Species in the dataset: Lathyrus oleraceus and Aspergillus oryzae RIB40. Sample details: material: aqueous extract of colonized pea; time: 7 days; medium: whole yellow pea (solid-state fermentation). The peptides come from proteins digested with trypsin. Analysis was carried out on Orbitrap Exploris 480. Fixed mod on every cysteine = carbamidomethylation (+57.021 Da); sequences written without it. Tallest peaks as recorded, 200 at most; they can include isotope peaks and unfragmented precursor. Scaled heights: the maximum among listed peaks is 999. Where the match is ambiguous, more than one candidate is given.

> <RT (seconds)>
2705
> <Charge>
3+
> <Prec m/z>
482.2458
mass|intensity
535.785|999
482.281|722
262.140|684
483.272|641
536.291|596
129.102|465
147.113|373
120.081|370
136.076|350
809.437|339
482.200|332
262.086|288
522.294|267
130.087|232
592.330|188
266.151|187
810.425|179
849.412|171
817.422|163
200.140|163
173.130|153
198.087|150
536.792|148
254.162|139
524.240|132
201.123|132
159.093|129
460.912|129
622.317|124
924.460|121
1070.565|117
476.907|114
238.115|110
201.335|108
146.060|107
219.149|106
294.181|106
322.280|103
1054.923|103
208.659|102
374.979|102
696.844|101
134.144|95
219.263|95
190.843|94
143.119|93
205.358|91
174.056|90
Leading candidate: M[Oxidation]NIPRPPVFDDK (near certain, 99%)
PTMs: oxidation on M1 | Monoisotopic mass: 1443.7180 Da | Share of listed intensity explained: 48% | Backbone bonds with an ion: 6 of 11 | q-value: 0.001 | From protein: DNA, SC009 (AO090009000063, Q2UV35) | Taxon: Aspergillus oryzae | Precursor neutral mass: 1443.716 Da | Order not shown by the fragments: M1-N2, P4-R5, P6-V8, F9-D10
Fragment annotation:
m/z 535.79: y9^2+
m/z 262.14: y2
m/z 536.29: y9^2+ 13C
m/z 129.10: y1-H2O
m/z 147.11: y1
m/z 120.08: imm F
m/z 262.09: b2
m/z 130.09: y1-NH3
m/z 592.33: y10^2+
m/z 817.42: y7
m/z 198.09: b2-CH4SO
m/z 536.79: y9^2+ 13C2
m/z 254.16: internal PR
m/z 524.24: y4
m/z 460.91: precursor-CH4SO^3+
m/z 1070.57: y9
m/z 294.18: internal PPV